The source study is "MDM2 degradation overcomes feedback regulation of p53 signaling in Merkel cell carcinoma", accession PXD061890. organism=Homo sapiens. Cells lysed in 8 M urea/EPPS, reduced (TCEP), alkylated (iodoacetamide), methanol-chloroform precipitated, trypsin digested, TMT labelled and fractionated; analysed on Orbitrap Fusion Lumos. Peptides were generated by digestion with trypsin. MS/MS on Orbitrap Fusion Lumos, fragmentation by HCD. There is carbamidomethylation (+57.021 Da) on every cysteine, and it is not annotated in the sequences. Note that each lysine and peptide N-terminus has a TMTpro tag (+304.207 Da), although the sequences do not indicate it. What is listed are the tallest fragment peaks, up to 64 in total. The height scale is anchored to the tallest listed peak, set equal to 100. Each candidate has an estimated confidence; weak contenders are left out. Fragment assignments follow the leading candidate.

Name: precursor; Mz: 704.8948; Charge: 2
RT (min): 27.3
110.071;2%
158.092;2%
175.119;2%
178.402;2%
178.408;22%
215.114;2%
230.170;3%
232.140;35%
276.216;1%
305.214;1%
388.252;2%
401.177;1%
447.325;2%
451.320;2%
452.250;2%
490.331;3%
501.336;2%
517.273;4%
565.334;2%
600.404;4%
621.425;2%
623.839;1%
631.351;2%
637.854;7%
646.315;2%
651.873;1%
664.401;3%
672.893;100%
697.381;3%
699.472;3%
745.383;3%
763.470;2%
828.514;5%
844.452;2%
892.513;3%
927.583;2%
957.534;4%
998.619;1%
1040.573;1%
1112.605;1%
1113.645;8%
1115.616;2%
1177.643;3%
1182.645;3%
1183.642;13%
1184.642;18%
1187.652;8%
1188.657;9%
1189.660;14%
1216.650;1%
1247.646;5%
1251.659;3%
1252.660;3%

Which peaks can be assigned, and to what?
m/z 175.119: y(1)
m/z 232.140: y(2)
m/z 517.273: y(5)
m/z 646.315: y(6)
m/z 745.383: y(7)
m/z 844.452: y(8)
m/z 957.534: y(9)
m/z 452.250: b(1)
m/z 565.334: b(2)
m/z 664.401: b(3)
m/z 763.470: b(4)
m/z 892.513: b(5)
m/z 1177.643: b(8)
m/z 158.092: y(1)-NH3
m/z 215.114: y(2)-NH3
m/z 401.177: y(4)-NH3
m/z 501.336: b(2)-CH4SO
m/z 600.404: b(3)-CH4SO
m/z 699.472: b(4)-CH4SO
m/z 828.514: b(5)-CH4SO
m/z 927.583: b(6)-CH4SO
m/z 998.619: b(7)-CH4SO
m/z 1113.645: b(8)-CH4SO
m/z 1216.650: b(9)-H2O
m/z 672.893: prec-CH4SO 2+
m/z 305.214: tag ion

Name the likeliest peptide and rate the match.
M[Oxidation]LVVEVAN[Deamidated]GR [almost certain]

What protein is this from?
tRNA-splicing endonuclease subunit Sen34 (TSEN34, Q9BSV6), residues 1 to 10.